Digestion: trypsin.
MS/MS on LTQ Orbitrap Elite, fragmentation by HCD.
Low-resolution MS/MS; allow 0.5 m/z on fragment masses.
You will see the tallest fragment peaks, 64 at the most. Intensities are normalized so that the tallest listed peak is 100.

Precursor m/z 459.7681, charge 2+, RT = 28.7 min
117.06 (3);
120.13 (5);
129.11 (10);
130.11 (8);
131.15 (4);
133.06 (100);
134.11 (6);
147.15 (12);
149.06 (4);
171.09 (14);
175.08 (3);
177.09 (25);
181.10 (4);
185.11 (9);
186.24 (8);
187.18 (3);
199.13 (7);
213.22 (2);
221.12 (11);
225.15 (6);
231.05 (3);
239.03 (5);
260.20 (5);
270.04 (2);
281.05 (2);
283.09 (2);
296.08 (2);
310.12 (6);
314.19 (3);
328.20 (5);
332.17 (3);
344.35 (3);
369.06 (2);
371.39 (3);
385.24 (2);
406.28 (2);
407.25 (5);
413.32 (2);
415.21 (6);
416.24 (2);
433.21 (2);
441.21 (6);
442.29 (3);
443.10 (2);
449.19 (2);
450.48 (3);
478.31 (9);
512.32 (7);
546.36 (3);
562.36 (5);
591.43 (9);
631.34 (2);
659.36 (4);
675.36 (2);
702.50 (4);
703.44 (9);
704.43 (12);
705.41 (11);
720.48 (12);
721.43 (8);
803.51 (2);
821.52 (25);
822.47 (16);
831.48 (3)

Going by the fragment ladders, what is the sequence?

The neutral mass is 917.522 Da for the 2+ precursor at m/z 459.7681.

y ladder from the C-terminus, baseline water + proton = 19.018:
y1 147.15: +128.13 = K/Q
y2 260.20: +113.05 = L/I
y3 407.25: +147.05 = F
y4 478.31: +71.06 = A
y5 591.43: +113.12 = L/I
y6 720.48: +129.05 = E
y7 821.52: +101.04 = T
Difference between MH+ and the last y ion: 97.01 = P

b ladder as read from the N-terminus, with a proton (1.007) as the base:
b2 199.13: +198.12 = tentatively P + T, or V + V, order unknown
b3 328.20: +129.07 = E
b4 441.21: +113.01 = L/I
b5 512.32: +71.11 = A
b6 659.36: +147.04 = F
Step from the last b ion to MH+ less water: 241.16 = tentatively K/Q + L/I, order unknown

The peptide in the match is PTEIAFIK, at 917.522 Da by calculation. The steps do not tell L from I or K from Q, so the letters chosen there are not shown by the ladders.

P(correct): 99%
Peak labels: immonium F (120.13), y1-H2O (129.11), y1 (147.15), a2 (171.09), b2-H2O (181.10), b2 (199.13), y2 (260.20), b3-H2O (310.12), b3 (328.20), y3 (407.25), a4 (413.32), b4 (441.21), y4 (478.31), b5 (512.32), y5 (591.43), a6 (631.34), b6 (659.36), y6-H2O (702.50), y6-NH3 (703.44), y6 (720.48), y7-H2O (803.51), y7 (821.52), y7 isotope (822.47)